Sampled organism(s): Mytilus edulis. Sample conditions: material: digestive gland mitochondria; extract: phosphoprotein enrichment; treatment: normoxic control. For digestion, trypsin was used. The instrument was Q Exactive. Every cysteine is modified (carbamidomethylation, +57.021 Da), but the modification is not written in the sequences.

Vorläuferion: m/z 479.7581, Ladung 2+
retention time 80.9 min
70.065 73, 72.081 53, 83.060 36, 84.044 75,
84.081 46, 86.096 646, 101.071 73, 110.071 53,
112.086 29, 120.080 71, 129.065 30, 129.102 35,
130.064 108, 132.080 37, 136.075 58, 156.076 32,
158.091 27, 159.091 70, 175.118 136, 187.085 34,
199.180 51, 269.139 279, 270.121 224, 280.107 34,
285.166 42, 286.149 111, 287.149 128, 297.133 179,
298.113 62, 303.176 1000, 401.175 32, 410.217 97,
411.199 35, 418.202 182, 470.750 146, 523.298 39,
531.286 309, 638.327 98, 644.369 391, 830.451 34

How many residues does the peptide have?
It contains 7 residues.

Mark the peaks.
303.176 = y2; 86.096 = immonium L/I; 644.369 = y5; 531.286 = y4; 418.202 = y3; 297.133 = b2-H2O; 470.750 = prec-H2O 2+; 175.118 = y1; 287.149 = a2; 286.149 = y2-NH3; 638.327 = b5-H2O; 410.217 = b3-H2O; 84.044 = immonium Q-NH3; 101.071 = a1; 159.091 = immonium W; 298.113 = b2-NH3; 285.166 = y2-H2O; 523.298 = b4-H2O; 411.199 = b3-NH3; 830.451 = y6; 401.175 = y3-NH3; 112.086 = immonium R-NH3; 158.091 = y1-NH3

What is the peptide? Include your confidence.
{"QWLLDQR": "99%"}